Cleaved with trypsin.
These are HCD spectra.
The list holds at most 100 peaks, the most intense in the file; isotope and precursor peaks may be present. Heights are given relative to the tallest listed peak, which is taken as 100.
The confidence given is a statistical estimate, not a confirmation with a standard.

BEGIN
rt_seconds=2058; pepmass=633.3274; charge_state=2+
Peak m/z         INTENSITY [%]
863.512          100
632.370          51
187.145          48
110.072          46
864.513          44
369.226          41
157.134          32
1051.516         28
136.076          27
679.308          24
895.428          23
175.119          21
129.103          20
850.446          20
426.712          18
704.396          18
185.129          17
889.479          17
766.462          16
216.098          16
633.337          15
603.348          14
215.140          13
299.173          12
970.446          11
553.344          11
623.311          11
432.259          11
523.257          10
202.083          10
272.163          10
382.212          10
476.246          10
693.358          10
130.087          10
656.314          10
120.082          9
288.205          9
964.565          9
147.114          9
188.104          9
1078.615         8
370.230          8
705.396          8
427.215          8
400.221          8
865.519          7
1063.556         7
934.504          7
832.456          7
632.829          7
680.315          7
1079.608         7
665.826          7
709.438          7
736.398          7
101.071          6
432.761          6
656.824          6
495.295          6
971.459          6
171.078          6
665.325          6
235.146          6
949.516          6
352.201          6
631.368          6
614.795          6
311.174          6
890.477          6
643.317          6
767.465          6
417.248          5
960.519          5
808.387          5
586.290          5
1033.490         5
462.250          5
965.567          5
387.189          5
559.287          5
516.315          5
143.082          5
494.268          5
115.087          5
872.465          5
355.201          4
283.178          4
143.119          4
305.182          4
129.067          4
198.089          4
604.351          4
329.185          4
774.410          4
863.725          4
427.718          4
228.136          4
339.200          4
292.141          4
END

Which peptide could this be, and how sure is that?
TIGVSDGISMGTK (0.99)

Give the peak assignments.
147.114 is y_1; 305.182 is y_3; 523.257 is y_5; 693.358 is y_7; 808.387 is y_8; 895.428 is y_9; 1051.516 is y_11; 215.140 is b_2; 272.163 is b_3; 129.103 is y_1-H2O; 130.087 is y_1-NH3; 1033.490 is y_11-H2O; 187.145 is a_2

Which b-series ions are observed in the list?
b2 and b3.

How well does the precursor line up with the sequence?
Against the calculated m/z of 633.3239, the error is +5.5 ppm.